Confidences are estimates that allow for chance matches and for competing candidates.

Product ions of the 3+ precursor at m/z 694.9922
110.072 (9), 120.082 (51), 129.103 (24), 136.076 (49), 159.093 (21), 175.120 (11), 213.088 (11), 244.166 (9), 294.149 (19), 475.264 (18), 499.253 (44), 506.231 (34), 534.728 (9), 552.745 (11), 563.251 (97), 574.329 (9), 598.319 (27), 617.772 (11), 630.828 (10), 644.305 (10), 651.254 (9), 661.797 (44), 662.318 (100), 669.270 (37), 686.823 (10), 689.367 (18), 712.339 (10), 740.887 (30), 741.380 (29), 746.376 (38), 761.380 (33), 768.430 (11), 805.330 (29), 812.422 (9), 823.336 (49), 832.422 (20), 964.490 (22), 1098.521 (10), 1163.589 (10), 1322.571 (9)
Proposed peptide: ETDHWPGPPSFAVVGPDM[Oxidation]K [99%]
Cleavages seen: 10 of 18
Organism: Homo sapiens
Precursor neutral mass: 2081.955 Da
Marked peaks: y2 = 294.149, y4 = 506.231, y5 = 563.251, y6 = 662.318, y7 = 761.380, y8 = 832.422, y11 = 1163.589, y12++ = 630.828, b5 = 669.270, b7 = 823.336, b10++ = 552.745, b12 = 1322.571, b12++ = 661.797, y1-H2O = 129.103, y5-CH4SO = 499.253, y6-CH4SO = 598.319, y6-H2O = 644.305, y8-CH4SO = 768.430, b2-H2O = 213.088, b5-H2O = 651.254, b7-H2O = 805.330, Imm-H = 110.072, Imm-F = 120.082, Imm-W = 159.093

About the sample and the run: The sample analysed here came from Homo sapiens. Fragmented by HCD.